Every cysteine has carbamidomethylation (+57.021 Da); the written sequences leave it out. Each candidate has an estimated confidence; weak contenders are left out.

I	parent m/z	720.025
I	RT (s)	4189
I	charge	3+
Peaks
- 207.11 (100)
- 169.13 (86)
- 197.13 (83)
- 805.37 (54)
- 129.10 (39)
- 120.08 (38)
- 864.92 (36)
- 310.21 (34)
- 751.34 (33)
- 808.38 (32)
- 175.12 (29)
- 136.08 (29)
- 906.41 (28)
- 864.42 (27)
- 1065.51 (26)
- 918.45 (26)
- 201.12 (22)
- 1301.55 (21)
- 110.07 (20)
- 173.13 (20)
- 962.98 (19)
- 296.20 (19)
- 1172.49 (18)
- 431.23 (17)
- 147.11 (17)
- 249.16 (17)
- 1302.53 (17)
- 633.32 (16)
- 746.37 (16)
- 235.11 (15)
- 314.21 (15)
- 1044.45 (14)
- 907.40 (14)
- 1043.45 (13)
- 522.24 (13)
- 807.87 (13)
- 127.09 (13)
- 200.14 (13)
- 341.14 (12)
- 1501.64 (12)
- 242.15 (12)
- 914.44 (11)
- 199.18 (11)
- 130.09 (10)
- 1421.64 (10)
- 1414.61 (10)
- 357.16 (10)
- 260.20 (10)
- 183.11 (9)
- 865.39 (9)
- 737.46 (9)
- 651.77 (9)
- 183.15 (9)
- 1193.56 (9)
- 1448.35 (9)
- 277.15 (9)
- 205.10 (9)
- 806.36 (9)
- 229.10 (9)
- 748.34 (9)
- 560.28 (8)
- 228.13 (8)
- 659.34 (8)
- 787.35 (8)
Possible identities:
* SFPVILSIEEHCSVEQQR | very high
Modifications: only the fixed ones
Calculated monoisotopic mass: 2157.0525 Da
Matched intensity: 42%
Protein: 1-phosphatidylinositol 4,5-bisphosphate phosphodiesterase gamma-2 (PLCG2, P16885)
Residues: 398-415
Interpreted peaks:
imm H 110.07
imm F 120.08
y1 175.12
a2 207.11
b2 235.11
int. ILS-18 296.20
int. PVI 310.21
int. ILS 314.21
b4 431.23
y8(2+) 522.24
y4 560.28
y5 659.34
y6 746.37
y12(2+) 751.34
y13(2+) 807.87
b15(2+) 864.42
b15(2+) iso1 864.92
y7 906.41
y8 1043.45
y8 iso1 1044.45
y9 1172.49
y10 1301.55
y11 1414.61

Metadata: The sample derives from Homo sapiens. The sample: clinical group: histologically normal; time: adult; material: B cells; extract: basic reversed-phase peptide fractionation; method: basic reversed-phase fractionation, LTQ Orbitrap Elite; fraction: 18. Fragmentation: HCD.